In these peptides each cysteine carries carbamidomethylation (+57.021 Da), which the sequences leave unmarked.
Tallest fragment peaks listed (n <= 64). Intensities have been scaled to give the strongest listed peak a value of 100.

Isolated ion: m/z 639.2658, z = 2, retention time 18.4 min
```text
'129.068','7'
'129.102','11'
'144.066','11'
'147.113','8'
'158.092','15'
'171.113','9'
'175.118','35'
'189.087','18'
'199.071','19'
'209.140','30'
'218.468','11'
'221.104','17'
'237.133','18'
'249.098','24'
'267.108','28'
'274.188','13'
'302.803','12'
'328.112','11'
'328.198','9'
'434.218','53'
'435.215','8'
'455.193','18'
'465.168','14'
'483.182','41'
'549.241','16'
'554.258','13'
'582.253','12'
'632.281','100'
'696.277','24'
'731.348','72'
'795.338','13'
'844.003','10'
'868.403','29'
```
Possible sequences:
1. DTEHVM(ox)DCVR	0.99
Modifications: oxidation on M6
Chemical formula: C49H80N16O20S2
Precursor mass error: -0.4 ppm
Bonds covered: 6 of 9
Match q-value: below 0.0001
Taxon: Proteus mirabilis
Order taken from the database: D1-H4
Peak identities: 158.092 [y1-NH3]; 175.118 [y1]; 189.087 [a2]; 199.071 [b2-H2O]; 274.188 [y2]; 328.112 [b3-H2O]; 434.218 [y3]; 465.168 [b4-H2O]; 483.182 [b4]; 549.241 [y4]; 554.258 [a5]; 582.253 [b5]; 632.281 [y5-CH4SO]; 696.277 [y5]; 731.348 [y6-CH4SO]; 795.338 [y6]; 868.403 [y7-CH4SO]

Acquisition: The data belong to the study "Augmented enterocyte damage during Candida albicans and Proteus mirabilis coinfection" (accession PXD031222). The study covers Candida albicans and Proteus mirabilis HI4320. Recorded for this sample: strain: HI4320; medium: KBM cell culture medium; treatment: none (unconditioned medium); time: 5 h. Protease: trypsin. These spectra were measured on Q Exactive HF.